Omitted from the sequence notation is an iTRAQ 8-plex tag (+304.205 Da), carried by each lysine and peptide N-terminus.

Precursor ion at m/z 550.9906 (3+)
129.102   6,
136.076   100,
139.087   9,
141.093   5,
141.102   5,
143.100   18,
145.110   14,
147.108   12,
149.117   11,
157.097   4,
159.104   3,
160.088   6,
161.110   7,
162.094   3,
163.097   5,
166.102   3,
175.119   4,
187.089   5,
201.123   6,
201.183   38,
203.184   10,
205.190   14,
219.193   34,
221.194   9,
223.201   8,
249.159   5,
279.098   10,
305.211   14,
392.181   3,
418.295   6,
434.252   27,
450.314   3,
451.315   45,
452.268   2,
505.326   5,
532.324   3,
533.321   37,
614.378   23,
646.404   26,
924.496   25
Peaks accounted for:
* 136.076 = Y immonium
* 451.315 = y1
* 533.321 = b2
* 434.252 = b1
* 646.404 = b3
* 924.496 = b5
* 614.378 = y2
* 305.211 = tag ion
* 279.098 = YD internal
* 505.326 = a2
* 392.181 = LYD internal
Interpretation: EVLYDLYK [secure]
Calculated mass: 1649.9490 Da | Precursor mass error: +0.6 ppm | Species: Acanthochromis polyacanthus | Precursor neutral mass: 1649.950 Da

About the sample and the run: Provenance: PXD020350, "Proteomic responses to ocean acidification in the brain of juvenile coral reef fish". Organism: Acanthochromis polyacanthus. Experimental condition: material: whole brain; time: juvenile, 5 weeks old; extract: protein, tryptic peptides, SCX fractionated; mixed channels: control and elevated CO2 (short-term, long-term, inter-generational) for sensitive and tolerant parental phenotypes. Protease for the digest: trypsin. MS/MS acquired on Q Exactive HF.